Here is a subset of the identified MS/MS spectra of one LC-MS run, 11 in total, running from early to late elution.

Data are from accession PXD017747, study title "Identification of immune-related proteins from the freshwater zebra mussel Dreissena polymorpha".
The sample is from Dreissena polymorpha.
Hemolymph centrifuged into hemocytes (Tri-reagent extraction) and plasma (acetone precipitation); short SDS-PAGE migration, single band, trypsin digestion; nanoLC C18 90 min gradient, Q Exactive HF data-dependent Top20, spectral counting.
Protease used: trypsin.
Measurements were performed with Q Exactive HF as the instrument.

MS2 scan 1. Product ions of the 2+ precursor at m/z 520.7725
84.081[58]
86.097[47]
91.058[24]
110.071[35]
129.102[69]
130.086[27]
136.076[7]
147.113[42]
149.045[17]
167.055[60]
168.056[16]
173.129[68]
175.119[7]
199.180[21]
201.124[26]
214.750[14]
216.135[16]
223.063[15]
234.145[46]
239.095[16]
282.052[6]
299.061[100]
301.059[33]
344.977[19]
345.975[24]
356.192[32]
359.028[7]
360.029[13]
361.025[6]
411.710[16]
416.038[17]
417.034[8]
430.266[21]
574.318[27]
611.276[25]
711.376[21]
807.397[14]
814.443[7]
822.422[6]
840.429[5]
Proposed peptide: SLEHGSPVSK
Match confidence: 99%
Other candidates: n/a
Calculated mass: 1039.5298 Da; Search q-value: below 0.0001
Assignments:
y1: 147.113
y2: 234.145
y4: 430.266
y6: 574.318
y7: 711.376
y7 2+: 356.192
y8: 840.429
b2: 201.124
b6: 611.276
b8: 807.397
y1-H2O: 129.102
y1-NH3: 130.086
y2-H2O: 216.135
y8-H2O 2+: 411.710
a2: 173.129
K-NH3 immonium: 84.081
L/I immonium: 86.097
H immonium: 110.071

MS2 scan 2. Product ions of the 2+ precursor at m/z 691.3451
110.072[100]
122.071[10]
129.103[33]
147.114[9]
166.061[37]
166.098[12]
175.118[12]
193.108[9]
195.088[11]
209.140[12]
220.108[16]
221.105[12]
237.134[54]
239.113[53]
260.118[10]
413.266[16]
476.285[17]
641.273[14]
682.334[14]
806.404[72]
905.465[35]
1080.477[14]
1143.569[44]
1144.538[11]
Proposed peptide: HTTHVGTGDITSR
Match confidence: 90%
Other candidates: n/a
Calculated mass: 1380.6746 Da; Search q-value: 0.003; From protein: CRIB domain-containing protein (DPMN_138328, A0A9D4JEJ4)
Assignments:
y1: 175.118
y4: 476.285
y8: 806.404
y9: 905.465
y11: 1143.569
b2: 239.113
b2-H2O: 221.105
p-H2O 2+: 682.334
int. HV-CO: 209.140
int. HV: 237.134
H immonium: 110.072

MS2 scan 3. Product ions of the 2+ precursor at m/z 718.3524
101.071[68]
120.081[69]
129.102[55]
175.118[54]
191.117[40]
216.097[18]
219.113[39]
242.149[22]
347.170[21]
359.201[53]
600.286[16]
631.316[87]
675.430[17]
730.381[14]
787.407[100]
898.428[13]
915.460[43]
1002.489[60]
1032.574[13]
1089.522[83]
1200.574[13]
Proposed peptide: FAQSSQGVGSQPSR
Match confidence: 99%
Other candidates: n/a
Calculated mass: 1434.6852 Da; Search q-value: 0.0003; From protein: ENTH domain-containing protein (DPMN_181808, A0A9D4I4R8)
Assignments:
y1: 175.118
y3: 359.201
y6: 631.316
y7: 730.381
y8: 787.407
y9: 915.460
y10: 1002.489
y11: 1089.522
b2: 219.113
b3: 347.170
y9-NH3: 898.428
y12-NH3: 1200.574
y12-H2O 2+: 600.286
a2: 191.117
int. QS: 216.097
Q immonium: 101.071
F immonium: 120.081

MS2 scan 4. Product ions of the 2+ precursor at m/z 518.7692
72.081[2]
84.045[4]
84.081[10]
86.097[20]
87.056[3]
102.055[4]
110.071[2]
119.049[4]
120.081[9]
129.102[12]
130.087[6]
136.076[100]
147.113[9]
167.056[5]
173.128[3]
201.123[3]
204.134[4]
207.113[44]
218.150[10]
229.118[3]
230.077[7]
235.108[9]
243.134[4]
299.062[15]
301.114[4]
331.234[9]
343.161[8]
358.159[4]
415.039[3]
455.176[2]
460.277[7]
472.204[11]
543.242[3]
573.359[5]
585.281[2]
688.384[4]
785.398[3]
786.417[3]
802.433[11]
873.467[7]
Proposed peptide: YANDIEIAK
Match confidence: 99%
Other candidates: n/a
Calculated mass: 1035.5237 Da; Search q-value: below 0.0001; From protein: Band 7 domain-containing protein (DPMN_150656, A0A9D4FI36)
Assignments:
y1: 147.113
y2: 218.150
y3: 331.234
y4: 460.277
y5: 573.359
y6: 688.384
y7: 802.433
y8: 873.467
b2: 235.108
y1-H2O: 129.102
y1-NH3: 130.087
y2-NH3: 201.123
y7-NH3: 785.398
a2: 207.113
int. DI: 229.118
int. ND: 230.077
int. IE: 243.134
int. AND: 301.114
int. NDI: 343.161
int. DIE: 358.159
int. NDIE: 472.204
E-H2O immonium: 84.045
K-NH3 immonium: 84.081
L/I immonium: 86.097
N immonium: 87.056
E immonium: 102.055
Y immonium: 136.076

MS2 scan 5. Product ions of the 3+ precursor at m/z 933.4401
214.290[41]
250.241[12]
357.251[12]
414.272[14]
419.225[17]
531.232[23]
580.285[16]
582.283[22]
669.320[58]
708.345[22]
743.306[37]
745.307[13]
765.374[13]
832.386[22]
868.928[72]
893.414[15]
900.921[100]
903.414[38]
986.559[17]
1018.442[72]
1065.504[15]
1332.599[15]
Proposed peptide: SNQHLQGQATQVSSSNIDAYSYGSQK
Match confidence: 90%
Other candidates: n/a
Calculated mass: 2797.2903 Da; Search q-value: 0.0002; From protein: Uncharacterized protein (DPMN_117003, A0A9D4KP16)
Assignments:
y4: 419.225
y5: 582.283
y6: 669.320
y7: 832.386
y8: 903.414
y9: 1018.442
y12: 1332.599
b5: 580.285
b6: 708.345
b7: 765.374
b8: 893.414
b10: 1065.504

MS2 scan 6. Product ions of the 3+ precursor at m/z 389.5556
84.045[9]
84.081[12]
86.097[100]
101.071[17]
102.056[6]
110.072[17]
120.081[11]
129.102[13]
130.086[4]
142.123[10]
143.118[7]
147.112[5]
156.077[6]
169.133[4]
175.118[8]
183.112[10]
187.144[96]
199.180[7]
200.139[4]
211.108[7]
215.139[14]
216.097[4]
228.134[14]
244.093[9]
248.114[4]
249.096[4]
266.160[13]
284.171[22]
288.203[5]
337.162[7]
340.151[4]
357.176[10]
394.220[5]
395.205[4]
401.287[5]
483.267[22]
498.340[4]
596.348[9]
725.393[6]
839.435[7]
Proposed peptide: TILNEIAQHK
Match confidence: 99%
Other candidates: n/a
Calculated mass: 1165.6455 Da; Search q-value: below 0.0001; From protein: Septin-7 (DPMN_193082, A0A9D3Y618)
Assignments:
y1: 147.112
y2: 284.171
y4: 483.267
y5: 596.348
y6: 725.393
y7: 839.435
b2: 215.139
y1-H2O: 129.102
y1-NH3: 130.086
y2-H2O: 266.160
y3-H2O: 394.220
y3-NH3: 395.205
a2: 187.144
int. LN-CO: 200.139
int. NE-CO: 216.097
int. LN: 228.134
int. NE: 244.093
int. AQH: 337.162
int. LNE: 357.176
E-H2O immonium: 84.045
K-NH3 immonium: 84.081
L/I immonium: 86.097
Q immonium: 101.071
E immonium: 102.056
H immonium: 110.072

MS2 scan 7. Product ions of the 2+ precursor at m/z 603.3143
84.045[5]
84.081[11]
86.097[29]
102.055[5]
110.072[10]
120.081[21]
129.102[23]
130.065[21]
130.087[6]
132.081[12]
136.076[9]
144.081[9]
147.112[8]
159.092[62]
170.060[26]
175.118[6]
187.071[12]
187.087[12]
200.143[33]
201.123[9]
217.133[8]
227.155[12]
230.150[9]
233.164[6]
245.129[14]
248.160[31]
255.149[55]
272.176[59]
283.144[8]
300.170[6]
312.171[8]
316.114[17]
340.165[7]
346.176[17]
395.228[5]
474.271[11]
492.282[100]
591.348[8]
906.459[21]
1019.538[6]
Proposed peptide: WLGEEVPFTK
Match confidence: 99%
Other candidates: n/a
Calculated mass: 1204.6128 Da; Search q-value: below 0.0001; From protein: Coactosin-like protein (DPMN_149713, A0A9D4J1C8)
Assignments:
y1: 147.112
y2: 248.160
y3: 395.228
y4: 492.282
y5: 591.348
y8: 906.459
y9: 1019.538
b2: 300.170
y1-H2O: 129.102
y1-NH3: 130.087
y2-H2O: 230.150
y4-H2O: 474.271
a2: 272.176
int. GE: 187.071
int. PF-CO: 217.133
int. PF: 245.129
int. GEE: 316.114
int. PFT: 346.176
E-H2O immonium: 84.045
K-NH3 immonium: 84.081
L/I immonium: 86.097
E immonium: 102.055
F immonium: 120.081
W immonium: 159.092

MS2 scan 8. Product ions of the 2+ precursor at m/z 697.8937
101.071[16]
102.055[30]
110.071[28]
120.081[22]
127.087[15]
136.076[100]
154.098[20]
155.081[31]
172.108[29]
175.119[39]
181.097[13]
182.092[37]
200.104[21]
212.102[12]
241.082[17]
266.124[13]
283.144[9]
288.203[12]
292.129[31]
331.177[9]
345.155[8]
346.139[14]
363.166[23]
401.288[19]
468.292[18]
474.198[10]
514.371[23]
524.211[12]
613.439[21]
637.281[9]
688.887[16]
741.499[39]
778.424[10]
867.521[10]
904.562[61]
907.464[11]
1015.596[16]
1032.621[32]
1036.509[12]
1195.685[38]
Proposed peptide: QAYQYQVLLIR
Match confidence: 99%
Other candidates: n/a
Calculated mass: 1393.7718 Da; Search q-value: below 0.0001; From protein: Ras GTPase-activating-like protein IQGAP1 (DPMN_106592, A0A9D4K591)
Assignments:
y1: 175.119
y2: 288.203
y3: 401.288
y4: 514.371
y5: 613.439
y6: 741.499
y7: 904.562
y8: 1032.621
y9: 1195.685
b2: 200.104
b3: 363.166
y8-NH3: 1015.596
b2-H2O: 182.092
b3-H2O: 345.155
b3-NH3: 346.139
b4-NH3: 474.198
a1: 101.071
a2: 172.108
p-H2O 2+: 688.887
int. YQ: 292.129
Y immonium: 136.076

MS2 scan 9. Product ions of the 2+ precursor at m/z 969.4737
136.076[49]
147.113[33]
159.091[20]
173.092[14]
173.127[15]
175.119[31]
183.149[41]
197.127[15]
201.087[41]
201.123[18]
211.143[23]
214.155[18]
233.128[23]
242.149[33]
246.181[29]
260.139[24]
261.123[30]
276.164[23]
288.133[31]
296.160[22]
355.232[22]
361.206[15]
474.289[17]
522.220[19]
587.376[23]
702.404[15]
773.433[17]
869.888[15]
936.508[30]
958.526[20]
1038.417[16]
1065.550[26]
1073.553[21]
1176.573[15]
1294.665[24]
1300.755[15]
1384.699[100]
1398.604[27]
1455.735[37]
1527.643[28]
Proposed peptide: EALSDQTQEYADLLDVK
Match confidence: 99%
Other candidates: n/a
Calculated mass: 1936.9266 Da; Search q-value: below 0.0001; From protein: IF rod domain-containing protein (DPMN_107716, A0A9D4QLA8)
Assignments:
y1: 147.113
y2: 246.181
y3: 361.206
y4: 474.289
y5: 587.376
y6: 702.404
y7: 773.433
y8: 936.508
y9: 1065.550
y11: 1294.665
b2: 201.087
y10-NH3: 1176.573
b3-H2O: 296.160
a2: 173.092
int. TQEY: 522.220
Y immonium: 136.076

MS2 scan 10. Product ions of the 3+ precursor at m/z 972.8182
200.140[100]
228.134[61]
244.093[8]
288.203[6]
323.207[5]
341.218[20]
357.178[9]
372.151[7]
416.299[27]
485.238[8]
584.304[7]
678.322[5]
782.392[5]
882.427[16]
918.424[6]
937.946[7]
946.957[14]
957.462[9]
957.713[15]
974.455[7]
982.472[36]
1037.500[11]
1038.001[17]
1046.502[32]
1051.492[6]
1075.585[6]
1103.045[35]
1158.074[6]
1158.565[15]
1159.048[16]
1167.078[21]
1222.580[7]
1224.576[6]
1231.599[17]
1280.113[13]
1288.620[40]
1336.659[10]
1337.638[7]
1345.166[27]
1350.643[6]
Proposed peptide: NILNEQLQAEAEMVEEARETSDRLK
Match confidence: 99%
Other candidates: n/a
Calculated mass: 2915.4295 Da; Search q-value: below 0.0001; From protein: Myosin motor domain-containing protein (DPMN_026642, A0A9D4RDQ0)
Assignments:
y3: 416.299
y9: 1075.585
y13 2+: 782.392
y15 2+: 882.427
y16 2+: 946.957
y17 2+: 982.472
y18 2+: 1046.502
y19 2+: 1103.045
y20 2+: 1167.078
y21 2+: 1231.599
y22 2+: 1288.620
y23 2+: 1345.166
b2: 228.134
b3: 341.218
b5: 584.304
y16-H2O 2+: 937.946
y18-H2O 2+: 1037.500
y18-NH3 2+: 1038.001
y20-H2O 2+: 1158.074
y20-NH3 2+: 1158.565
y21-H2O 2+: 1222.580
y22-NH3 2+: 1280.113
b3-H2O: 323.207
b12-NH3: 1336.659
a2: 200.140
int. NE: 244.093
int. LNE: 357.178
int. NEQ: 372.151
int. LNEQ: 485.238

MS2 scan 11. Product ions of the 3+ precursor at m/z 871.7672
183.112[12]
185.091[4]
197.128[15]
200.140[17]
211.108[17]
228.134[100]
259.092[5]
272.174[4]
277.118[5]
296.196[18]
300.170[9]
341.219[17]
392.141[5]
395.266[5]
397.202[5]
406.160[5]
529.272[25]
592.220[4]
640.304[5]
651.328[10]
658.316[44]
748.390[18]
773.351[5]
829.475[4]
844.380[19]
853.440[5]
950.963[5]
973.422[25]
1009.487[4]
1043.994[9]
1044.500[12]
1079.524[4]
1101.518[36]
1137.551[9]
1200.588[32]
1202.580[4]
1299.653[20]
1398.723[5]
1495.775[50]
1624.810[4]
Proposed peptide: LNIWADFEEPVVVKEADEPQER
Match confidence: 99%
Other candidates: n/a
Calculated mass: 2612.2758 Da; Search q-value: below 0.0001; From protein: Staphylococcal nuclease domain-containing protein 1 (DPMN_051193, A0A9D4CJC2)
Assignments:
y4: 529.272
y5: 658.316
y6: 773.351
y7: 844.380
y8: 973.422
y9: 1101.518
y10: 1200.588
y11: 1299.653
y12: 1398.723
y13: 1495.775
y13 2+: 748.390
y14: 1624.810
y16 2+: 950.963
y18 2+: 1043.994
b2: 228.134
b3: 341.219
y5-H2O: 640.304
b2-NH3: 211.108
a2: 200.140
int. PV: 197.128
int. EE: 259.092
int. IW-CO: 272.174
int. FE: 277.118
int. PVV: 296.196
int. IW: 300.170
int. PVVV: 395.266
int. FEE: 406.160
y18 2+ isotope: 1044.500